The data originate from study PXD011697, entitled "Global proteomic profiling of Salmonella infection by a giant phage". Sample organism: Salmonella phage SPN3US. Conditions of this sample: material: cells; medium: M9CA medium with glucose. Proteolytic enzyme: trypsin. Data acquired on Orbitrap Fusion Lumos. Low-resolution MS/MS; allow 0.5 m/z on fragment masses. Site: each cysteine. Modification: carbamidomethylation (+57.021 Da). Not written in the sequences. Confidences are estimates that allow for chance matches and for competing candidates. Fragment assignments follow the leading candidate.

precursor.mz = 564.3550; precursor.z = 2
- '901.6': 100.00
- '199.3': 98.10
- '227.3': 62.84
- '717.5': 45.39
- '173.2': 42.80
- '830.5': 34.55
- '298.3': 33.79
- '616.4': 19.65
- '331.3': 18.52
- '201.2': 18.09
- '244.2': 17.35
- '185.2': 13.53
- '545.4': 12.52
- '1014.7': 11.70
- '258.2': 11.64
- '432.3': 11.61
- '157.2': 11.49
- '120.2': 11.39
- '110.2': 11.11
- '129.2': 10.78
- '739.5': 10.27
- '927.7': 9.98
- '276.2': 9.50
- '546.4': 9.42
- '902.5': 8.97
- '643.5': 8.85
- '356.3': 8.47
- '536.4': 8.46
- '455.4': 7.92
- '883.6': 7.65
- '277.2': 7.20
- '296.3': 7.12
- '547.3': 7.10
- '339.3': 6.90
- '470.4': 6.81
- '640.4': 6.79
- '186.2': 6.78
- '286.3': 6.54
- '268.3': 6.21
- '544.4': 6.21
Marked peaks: 129.2 -> y(1)-H2O | 199.3 -> a(2) | 227.3 -> b(2) | 244.2 -> y(2) | 298.3 -> b(3) | 331.3 -> y(3) | 432.3 -> y(4) | 545.4 -> y(5) | 616.4 -> y(6) | 717.5 -> y(7) | 830.5 -> y(8) | 883.6 -> y(9)-H2O | 901.6 -> y(9) | 902.5 -> y(9) isotope | 1014.7 -> y(10)
Peptide matches: {"LLALTALTSPK": "99%"}
Formula: C52H94N12O15; Theoretical neutral mass: 1126.6962 Da; Cleavages seen: 9 of 10; Neutral mass: 1126.695 Da; Peptide ends: one end was not made by the enzyme; Order taken from the database: P10-K11